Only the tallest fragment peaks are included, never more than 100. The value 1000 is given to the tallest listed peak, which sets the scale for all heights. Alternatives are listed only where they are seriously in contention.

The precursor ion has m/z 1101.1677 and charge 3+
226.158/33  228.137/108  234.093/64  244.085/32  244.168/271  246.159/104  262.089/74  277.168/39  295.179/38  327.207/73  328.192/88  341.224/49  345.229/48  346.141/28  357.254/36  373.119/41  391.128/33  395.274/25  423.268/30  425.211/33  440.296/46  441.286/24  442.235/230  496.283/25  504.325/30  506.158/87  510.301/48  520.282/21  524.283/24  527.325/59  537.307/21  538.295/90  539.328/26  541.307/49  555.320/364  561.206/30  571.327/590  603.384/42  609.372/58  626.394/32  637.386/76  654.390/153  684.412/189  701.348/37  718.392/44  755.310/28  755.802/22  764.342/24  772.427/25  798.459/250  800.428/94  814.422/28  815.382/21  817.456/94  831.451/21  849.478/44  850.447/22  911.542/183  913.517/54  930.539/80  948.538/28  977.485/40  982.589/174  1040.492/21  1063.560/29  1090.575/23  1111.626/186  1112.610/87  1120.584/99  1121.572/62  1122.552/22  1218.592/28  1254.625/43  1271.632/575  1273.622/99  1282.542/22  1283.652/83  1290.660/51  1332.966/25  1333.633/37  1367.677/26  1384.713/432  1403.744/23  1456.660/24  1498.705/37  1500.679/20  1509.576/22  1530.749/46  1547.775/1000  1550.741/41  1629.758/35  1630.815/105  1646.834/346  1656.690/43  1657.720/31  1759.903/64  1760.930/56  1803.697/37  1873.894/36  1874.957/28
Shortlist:
1. C(cam)TEDMTEDELREFFSQYGDVMDVFIPK, 90%
Calculated monoisotopic mass: 3300.4301 Da
Mass error: +15.5 ppm
Explained intensity: 15%
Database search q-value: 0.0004
From protein: TAR DNA-binding protein 43 (TARDBP, Q13148)
Location: 198-224
Protein's organism: Homo sapiens
Measured neutral mass: 3300.481 Da
Order not fixed by the main ion series: C1-T2, M5-E12, S15-Q16, M21-D22, P26-K27
Peak assignments: 244.168 -> y2 | 1120.584 -> y10 | 1273.622 -> y21-H2O(2+) | 506.158 -> b4 | 1283.652 -> y11 | 930.539 -> y8-H2O | 262.089 -> b2 | 234.093 -> a2 | 849.478 -> y7 | 1656.690 -> b13 | 603.384 -> y5 | 373.119 -> b3-H2O | 1498.705 -> y13 | 1803.697 -> b14 | 357.254 -> y3 | 391.128 -> b3 | 226.158 -> y2-H2O | 504.325 -> y4 | 1063.560 -> y9 | 755.310 -> b12(2+) | 948.538 -> y8 | 1509.576 -> b12 | 831.451 -> y7-H2O

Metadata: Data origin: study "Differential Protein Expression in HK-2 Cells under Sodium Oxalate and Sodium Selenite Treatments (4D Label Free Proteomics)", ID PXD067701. Species sampled: Homo sapiens. Conditions of this sample: strain: HK-2; material: cells. Enzyme used for proteolysis: trypsin. Which instrument and fragmentation? Q Exactive and HCD.